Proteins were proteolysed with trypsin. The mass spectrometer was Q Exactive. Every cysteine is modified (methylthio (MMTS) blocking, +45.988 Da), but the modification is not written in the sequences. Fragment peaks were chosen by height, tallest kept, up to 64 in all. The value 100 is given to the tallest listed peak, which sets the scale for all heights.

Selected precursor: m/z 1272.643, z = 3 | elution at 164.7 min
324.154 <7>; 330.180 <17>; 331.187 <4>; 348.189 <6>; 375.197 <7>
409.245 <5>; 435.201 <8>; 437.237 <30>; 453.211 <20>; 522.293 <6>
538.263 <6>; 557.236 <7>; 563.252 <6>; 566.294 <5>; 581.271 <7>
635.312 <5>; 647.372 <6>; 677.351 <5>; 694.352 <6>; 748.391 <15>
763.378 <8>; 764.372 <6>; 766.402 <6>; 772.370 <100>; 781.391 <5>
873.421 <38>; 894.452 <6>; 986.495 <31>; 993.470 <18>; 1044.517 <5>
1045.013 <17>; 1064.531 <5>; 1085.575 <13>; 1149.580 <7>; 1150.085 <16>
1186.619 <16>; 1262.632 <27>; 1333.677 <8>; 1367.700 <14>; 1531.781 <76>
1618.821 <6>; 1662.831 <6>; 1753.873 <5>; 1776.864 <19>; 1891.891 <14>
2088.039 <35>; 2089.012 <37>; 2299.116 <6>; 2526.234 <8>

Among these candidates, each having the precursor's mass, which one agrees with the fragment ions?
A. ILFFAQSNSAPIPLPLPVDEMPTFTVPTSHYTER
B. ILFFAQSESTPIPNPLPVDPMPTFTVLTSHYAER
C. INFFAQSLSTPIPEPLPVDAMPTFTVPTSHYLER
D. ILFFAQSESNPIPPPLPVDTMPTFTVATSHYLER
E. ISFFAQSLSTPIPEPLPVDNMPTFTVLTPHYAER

It's E: ISFFAQSLSTPIPEPLPVDNMPTFTVLTPHYAER.

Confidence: 0.90
Annotated peaks: 324.154 [internal PEP] | 330.180 [b(3)-H2O] | 348.189 [b(3)] | 375.197 [y(3)] | 409.245 [internal TPIP] | 437.237 [internal PIPE] | 453.211 [internal SFFA] | 522.293 [internal PLPVD] | 538.263 [y(4)] | 557.236 [internal PVDNM] | 566.294 [b(5)] | 647.372 [internal PIPEPL] | 694.352 [b(6)] | 763.378 [b(7)-H2O] | 764.372 [b(7)-NH3] | 766.402 [y(13)++] | 772.370 [y(6)] | 781.391 [b(7)] | 873.421 [y(7)] | 986.495 [y(8)] | 1044.517 [y(18)++] | 1064.531 [b(10)-H2O] | 1085.575 [y(9)] | 1149.580 [y(20)++] | 1150.085 [y(20)++ 13C] | 1186.619 [y(10)] | 1262.632 [y(22)++] | 1333.677 [y(11)] | 1367.700 [y(24)++] | 1531.781 [y(13)] | 1662.831 [y(14)] | 1776.864 [y(15)] | 1891.891 [y(16)] | 2088.039 [y(18)]